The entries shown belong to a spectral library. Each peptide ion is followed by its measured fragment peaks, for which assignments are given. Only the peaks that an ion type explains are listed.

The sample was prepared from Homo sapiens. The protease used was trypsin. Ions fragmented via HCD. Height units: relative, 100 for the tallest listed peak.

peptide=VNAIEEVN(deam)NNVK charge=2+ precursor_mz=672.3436
147.113, 5 y1
157.134, 10 int. AI-CO
158.093, 4 int. NA-CO
185.129, 6 int. AI
186.088, 10 int. NA
186.123, 7 a2
197.092, 15 b2-NH3
214.119, 100 b2
243.134, 4 int. IE
246.180, 6 y2
259.093, 4 int. EE
267.145, 8 b3-H2O
268.129, 5 b3-NH3
285.156, 99 b3
299.172, 10 int. NAI
343.198, 4 y3-NH3
344.120, 8 int. N(deam)NN
360.225, 10 y3
443.187, 10 int. VN(deam)NN
474.267, 27 y4
572.269, 10 y5-NH3
589.294, 57 y5
688.362, 30 y6
799.394, 9 y7-H2O
817.406, 25 y7
928.438, 20 y8-H2O
946.448, 61 y8
1042.508, 4 y9-NH3
1059.533, 21 y9
1130.573, 16 y10
Confidence: 0.95
Next best: VNAIEEVNN(deam)NVK (confidence 0.05)

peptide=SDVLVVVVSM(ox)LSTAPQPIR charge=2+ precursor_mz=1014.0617
175.119, 17 y1
183.149, 5 int. PI-CO
185.165, 4 int. VL-CO
211.144, 4 int. PI
213.160, 7 int. VL
226.119, 4 int. PQ
284.124, 4 b3-H2O
302.135, 26 b3
312.228, 7 int. VLV
368.230, 10 y3-NH3
385.256, 29 y3
387.222, 3 a4
397.209, 5 b4-H2O
411.297, 5 int. VLVV
415.219, 17 b4
486.293, 4 a5
496.279, 9 b5-H2O
514.288, 21 b5
593.341, 4 y5-NH3
595.345, 6 b6-H2O
610.368, 100 y5
613.356, 18 b6
681.405, 40 y6
712.424, 13 b7
782.452, 19 y7
811.495, 4 b8
869.485, 22 y8
982.570, 12 y9
1065.605, 5 y10-CH4SO
1152.635, 10 y11-CH4SO
1216.636, 6 y11
1251.707, 7 y12-CH4SO
1315.708, 4 y12
1350.783, 5 y13-CH4SO
Confidence: 0.99